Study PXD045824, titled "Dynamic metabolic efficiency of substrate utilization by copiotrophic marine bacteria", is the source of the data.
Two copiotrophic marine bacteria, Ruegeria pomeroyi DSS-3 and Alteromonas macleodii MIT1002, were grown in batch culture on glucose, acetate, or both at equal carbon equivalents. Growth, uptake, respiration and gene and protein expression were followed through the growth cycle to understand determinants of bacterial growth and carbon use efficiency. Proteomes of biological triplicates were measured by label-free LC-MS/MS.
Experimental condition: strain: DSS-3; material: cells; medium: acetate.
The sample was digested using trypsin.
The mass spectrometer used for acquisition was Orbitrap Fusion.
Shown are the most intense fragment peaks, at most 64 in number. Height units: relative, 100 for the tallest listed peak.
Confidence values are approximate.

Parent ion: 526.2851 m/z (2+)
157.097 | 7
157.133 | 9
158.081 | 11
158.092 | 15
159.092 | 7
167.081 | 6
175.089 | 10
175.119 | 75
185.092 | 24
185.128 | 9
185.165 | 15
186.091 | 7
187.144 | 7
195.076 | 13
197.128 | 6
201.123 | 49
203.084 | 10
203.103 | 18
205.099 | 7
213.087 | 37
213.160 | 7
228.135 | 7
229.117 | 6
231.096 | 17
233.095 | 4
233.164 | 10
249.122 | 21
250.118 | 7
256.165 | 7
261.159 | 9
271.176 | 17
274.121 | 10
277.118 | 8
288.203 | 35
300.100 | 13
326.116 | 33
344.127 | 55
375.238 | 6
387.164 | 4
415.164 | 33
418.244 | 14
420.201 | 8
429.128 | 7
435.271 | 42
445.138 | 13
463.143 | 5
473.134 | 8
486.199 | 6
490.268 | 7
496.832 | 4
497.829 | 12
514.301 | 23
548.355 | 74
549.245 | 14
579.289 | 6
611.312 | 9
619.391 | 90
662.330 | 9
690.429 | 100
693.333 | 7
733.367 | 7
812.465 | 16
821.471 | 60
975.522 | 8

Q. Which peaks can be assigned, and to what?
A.
690.429 → y6
619.391 → y5
175.119 → y1
548.355 → y4
821.471 → y7
344.127 → b3-H2O
435.271 → y3
213.087 → b2-H2O
288.203 → y2
415.164 → b4-H2O
203.103 → a2
231.096 → b2
271.176 → y2-NH3
158.092 → y1-NH3
418.244 → y3-NH3
274.121 → int MAA
233.164 → int LF-CO
175.089 → int MA-CO
203.084 → int MA
261.159 → int LF
157.133 → int AL-CO
185.128 → int AL
205.099 → int TM-CO
256.165 → int AAL
486.199 → b5-H2O
233.095 → int TM

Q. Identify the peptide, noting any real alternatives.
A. ETMAALFLR [99%]

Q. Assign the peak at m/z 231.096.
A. That peak, m/z 231.096, is b2: the first 2 residues (ET), charge 1+.

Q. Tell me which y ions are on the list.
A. y1, y2, y3, y4, y5, y6 and y7.

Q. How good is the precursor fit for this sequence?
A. The m/z should be 526.2839 in theory, so the error is +2.3 ppm.

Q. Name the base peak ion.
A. The identity of the m/z 690.429 peak is y6: the last 6 residues (AALFLR), charge 1+.